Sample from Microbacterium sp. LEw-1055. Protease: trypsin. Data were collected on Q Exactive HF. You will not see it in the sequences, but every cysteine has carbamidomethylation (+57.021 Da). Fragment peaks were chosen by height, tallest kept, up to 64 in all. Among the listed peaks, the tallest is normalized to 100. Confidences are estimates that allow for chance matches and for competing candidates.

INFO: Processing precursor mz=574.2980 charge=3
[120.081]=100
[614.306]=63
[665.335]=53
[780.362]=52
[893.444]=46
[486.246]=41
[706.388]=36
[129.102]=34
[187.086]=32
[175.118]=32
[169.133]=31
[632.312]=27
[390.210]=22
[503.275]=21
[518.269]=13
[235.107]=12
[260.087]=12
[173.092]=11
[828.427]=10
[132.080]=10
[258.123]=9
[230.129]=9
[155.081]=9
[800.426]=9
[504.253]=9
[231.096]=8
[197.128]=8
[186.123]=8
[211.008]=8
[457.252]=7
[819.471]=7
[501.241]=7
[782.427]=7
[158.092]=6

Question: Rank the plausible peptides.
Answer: EAFRQPVIDFQNTR
Certainty: 99%
Alternative assignments: -

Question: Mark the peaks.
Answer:
175.118 → y1
390.210 → y3
518.269 → y4
665.335 → y5
780.362 → y6
893.444 → y7
504.253 → b4
632.312 → b5
828.427 → b7
158.092 → y1-NH3
501.241 → y4-NH3
486.246 → b4-H2O
614.306 → b5-H2O
173.092 → a2
169.133 → int. PV-CO
197.128 → int. PV
120.081 → F immonium

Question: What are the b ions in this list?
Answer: b4, b5 and b7.

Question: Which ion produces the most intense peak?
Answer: The identity of the m/z 120.081 peak is F immonium: the immonium ion of phenylalanine.

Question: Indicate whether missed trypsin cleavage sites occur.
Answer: 1 found, after R4.

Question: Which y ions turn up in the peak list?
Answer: y1, y3, y4, y5, y6 and y7.